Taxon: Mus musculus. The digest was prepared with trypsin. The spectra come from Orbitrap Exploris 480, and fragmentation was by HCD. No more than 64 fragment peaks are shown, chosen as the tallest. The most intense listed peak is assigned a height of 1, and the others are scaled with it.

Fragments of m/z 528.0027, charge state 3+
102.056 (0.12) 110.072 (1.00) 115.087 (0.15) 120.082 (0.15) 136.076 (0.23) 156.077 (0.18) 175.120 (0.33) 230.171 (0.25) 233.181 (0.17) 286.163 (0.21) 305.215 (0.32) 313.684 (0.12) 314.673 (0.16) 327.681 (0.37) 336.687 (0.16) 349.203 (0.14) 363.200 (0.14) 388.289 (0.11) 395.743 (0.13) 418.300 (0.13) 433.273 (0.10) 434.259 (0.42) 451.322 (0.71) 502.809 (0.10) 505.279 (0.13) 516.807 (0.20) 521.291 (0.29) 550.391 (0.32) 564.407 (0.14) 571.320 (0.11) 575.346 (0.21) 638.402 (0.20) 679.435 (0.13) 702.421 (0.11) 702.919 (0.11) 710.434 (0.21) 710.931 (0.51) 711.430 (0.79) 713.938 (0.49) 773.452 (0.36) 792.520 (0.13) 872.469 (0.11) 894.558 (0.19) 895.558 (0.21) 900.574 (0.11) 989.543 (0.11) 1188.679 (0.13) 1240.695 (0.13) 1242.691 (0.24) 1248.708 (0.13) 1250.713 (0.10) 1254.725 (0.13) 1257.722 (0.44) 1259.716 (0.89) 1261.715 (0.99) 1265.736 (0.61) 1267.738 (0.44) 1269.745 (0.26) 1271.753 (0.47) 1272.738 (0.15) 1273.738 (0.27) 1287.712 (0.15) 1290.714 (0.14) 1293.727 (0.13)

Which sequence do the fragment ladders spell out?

Charge 3+ and m/z 528.0027 put the neutral mass of the precursor at 1580.986 Da.

The y ions, taken from the C-terminus, build up from water plus a proton (19.018):
y1 451.322: +432.304 = K(+304.21)
y2 550.391: +99.069 = V
y3 679.435: +129.044 = E
y4 792.520: +113.085 = L/I
Delta (MH+ - last y): 789.47 = an unread stretch

b ladder as read from the N-terminus, with a proton (1.007) as the base:
b1 434.259: +433.252 = E with the terminal +304.21
b2 521.291: +87.032 = S

Given the precursor mass, the b ion at 521.291 and the y ion at 792.520 break bonds that are 269.19 apart: maybe L/I + R; order not shown

These singly charged ions give only part of the sequence: (tmtpro)-ES(269.19 Da)LEVK(tmtpro). L is written for L/I.

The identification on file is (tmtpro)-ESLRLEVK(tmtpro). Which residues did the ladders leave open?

269.19: LR, 269.185 by calculation
Calculated mass 1580.975 Da; observed 1580.986 Da.

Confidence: secure
What each peak is: 102.056 -> imm. E, 305.215 -> intact tag, 395.743 -> b4++, 434.259 -> b1, 451.322 -> y1, 516.807 -> b6++, 521.291 -> b2, 550.391 -> y2, 679.435 -> y3, 773.452 -> b4-NH3, 792.520 -> y4